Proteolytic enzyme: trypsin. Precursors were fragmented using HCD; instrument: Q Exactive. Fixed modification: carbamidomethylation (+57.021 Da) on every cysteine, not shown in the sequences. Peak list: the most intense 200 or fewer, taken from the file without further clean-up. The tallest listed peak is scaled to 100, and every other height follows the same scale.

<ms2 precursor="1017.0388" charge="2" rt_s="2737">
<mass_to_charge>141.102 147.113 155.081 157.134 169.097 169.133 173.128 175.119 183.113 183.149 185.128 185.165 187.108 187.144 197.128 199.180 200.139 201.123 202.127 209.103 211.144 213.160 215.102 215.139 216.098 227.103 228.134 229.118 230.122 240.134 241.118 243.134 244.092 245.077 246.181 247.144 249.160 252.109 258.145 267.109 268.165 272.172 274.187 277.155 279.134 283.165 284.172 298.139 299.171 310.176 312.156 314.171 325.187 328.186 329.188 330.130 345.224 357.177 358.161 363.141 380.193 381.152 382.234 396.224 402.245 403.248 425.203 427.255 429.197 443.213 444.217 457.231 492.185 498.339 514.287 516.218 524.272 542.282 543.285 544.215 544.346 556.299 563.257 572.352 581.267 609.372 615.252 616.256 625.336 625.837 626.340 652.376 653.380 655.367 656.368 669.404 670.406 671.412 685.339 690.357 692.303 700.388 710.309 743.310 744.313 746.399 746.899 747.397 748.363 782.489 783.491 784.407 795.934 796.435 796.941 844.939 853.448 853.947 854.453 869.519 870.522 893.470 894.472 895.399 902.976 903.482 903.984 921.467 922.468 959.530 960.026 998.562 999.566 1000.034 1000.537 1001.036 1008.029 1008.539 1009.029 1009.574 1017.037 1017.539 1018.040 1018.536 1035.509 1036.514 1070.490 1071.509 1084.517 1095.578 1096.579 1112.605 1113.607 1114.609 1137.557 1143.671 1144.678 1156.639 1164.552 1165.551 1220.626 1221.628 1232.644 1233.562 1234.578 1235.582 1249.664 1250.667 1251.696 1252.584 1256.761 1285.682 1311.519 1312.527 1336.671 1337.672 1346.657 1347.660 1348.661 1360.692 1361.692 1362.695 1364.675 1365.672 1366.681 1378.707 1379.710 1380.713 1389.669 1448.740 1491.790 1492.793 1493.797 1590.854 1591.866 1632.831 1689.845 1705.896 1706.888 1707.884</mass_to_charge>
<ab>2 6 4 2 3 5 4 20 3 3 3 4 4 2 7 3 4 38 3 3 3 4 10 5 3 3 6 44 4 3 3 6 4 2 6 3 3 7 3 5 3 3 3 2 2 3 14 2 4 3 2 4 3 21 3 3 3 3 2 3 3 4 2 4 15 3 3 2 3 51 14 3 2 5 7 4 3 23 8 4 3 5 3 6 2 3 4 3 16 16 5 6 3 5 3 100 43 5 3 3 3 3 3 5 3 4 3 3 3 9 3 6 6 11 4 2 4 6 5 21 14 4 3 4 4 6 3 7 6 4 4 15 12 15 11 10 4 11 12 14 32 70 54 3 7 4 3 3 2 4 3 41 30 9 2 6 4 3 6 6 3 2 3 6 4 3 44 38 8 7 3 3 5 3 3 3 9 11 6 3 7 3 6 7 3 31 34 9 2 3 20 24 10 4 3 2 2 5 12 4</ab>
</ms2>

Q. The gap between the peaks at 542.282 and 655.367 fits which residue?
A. Here the gap is 113.085, a match for leucine or isoleucine (L/I) with its residue mass of 113.084.

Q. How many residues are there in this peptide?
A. It contains 19 residues.

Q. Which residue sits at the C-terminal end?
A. Residue: arginine (R).

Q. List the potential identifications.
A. DLVDVLEHNESIPGIGAVR (99%)

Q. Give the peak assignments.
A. 155.081 = internal-PG; 175.119 = y1; 183.149 = internal-IP-CO; 185.165 = internal-LV-CO; 187.108 = internal-VD-CO; 201.123 = a2; 202.127 = a2 isotope; 211.144 = internal-IP; 213.160 = internal-LV; 215.102 = internal-VD; 215.139 = internal-LE-CO; 216.098 = internal-NE-CO; 228.134 = internal-GIG; 229.118 = b2; 230.122 = b2 isotope; 243.134 = internal-LE; 244.092 = internal-NE; 252.109 = internal-HN; 267.109 = internal-EH; 268.165 = internal-IPG; 274.187 = y2; 299.171 = internal-GIGA; 310.176 = b3-H2O; 314.171 = internal-VDV; 325.187 = internal-PGIG; 328.186 = b3; 329.188 = b3 isotope; 345.224 = y3; 363.141 = internal-EHN-H2O; 380.193 = internal-LEH; 381.152 = internal-EHN; 396.224 = internal-PGIGA; 402.245 = y4; 403.248 = y4 isotope; 425.203 = b4-H2O; 427.255 = internal-LVDV; 443.213 = b4; 444.217 = b4 isotope; 457.231 = internal-DVLE; 514.287 = a5; 524.272 = b5-H2O; 542.282 = b5; 543.285 = b5 isotope; 572.352 = y6; 625.336 = y12 2+; 625.837 = y12 2+ isotope; 626.340 = y12 2+ 2nd isotope; 652.376 = y7-NH3; 653.380 = y7-NH3 isotope; 655.367 = b6; 656.368 = b6 isotope; 669.404 = y7; 670.406 = y7 isotope; 671.412 = y7 2nd isotope; 746.399 = y14 2+; 746.899 = y14 2+ isotope; 747.397 = y14 2+ 2nd isotope; 782.489 = y8; 783.491 = y8 isotope; 784.407 = b7; 795.934 = y15 2+; 796.435 = y15 2+ isotope; 796.941 = y15 2+ 2nd isotope; 853.448 = y16 2+; 853.947 = y16 2+ isotope; 854.453 = y16 2+ 2nd isotope; 869.519 = y9; 870.522 = y9 isotope; 893.470 = a8; 894.472 = a8 isotope; 902.976 = y17 2+; 903.482 = y17 2+ isotope; 903.984 = y17 2+ 2nd isotope; 921.467 = b8; 922.468 = b8 isotope; 959.530 = y18 2+; 960.026 = y18 2+ isotope; 998.562 = y10; 999.566 = y10 isotope; 1008.029 = precursor-H2O 2+; 1017.037 = precursor 2+; 1017.539 = precursor 2+ isotope; 1018.040 = precursor 2+ 2nd isotope; 1018.536 = precursor 2+ 3rd isotope; 1035.509 = b9; 1036.514 = b9 isotope; 1095.578 = y11-NH3; 1096.579 = y11-NH3 isotope; 1112.605 = y11; 1113.607 = y11 isotope; 1114.609 = y11 2nd isotope; 1164.552 = b10; 1165.551 = b10 isotope; 1232.644 = y12-NH3; 1233.562 = b11-H2O; 1249.664 = y12; 1250.667 = y12 isotope; 1336.671 = a12; 1337.672 = a12 isotope; 1346.657 = b12-H2O; 1347.660 = b12-H2O isotope; 1348.661 = b12-H2O 2nd isotope; 1360.692 = y13-H2O; 1364.675 = b12; 1365.672 = b12 isotope; 1366.681 = b12 2nd isotope; 1378.707 = y13; 1379.710 = y13 isotope; 1380.713 = y13 2nd isotope; 1491.790 = y14; 1492.793 = y14 isotope; 1493.797 = y14 2nd isotope; 1590.854 = y15; 1591.866 = y15 isotope; 1705.896 = y16

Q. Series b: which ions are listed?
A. b2, b3, b4, b5, b6, b7, b8, b9, b10 and b12.

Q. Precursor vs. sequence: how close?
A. The calculated m/z is 1017.0367, so the error is +2.0 ppm.

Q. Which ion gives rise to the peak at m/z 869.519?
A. m/z 869.519 is assigned as y9, that is, the last 9 residues (SIPGIGAVR), charge 1+.

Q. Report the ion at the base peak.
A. The peak at m/z 669.404 comes from y7, that is, the last 7 residues (PGIGAVR), charge 1+.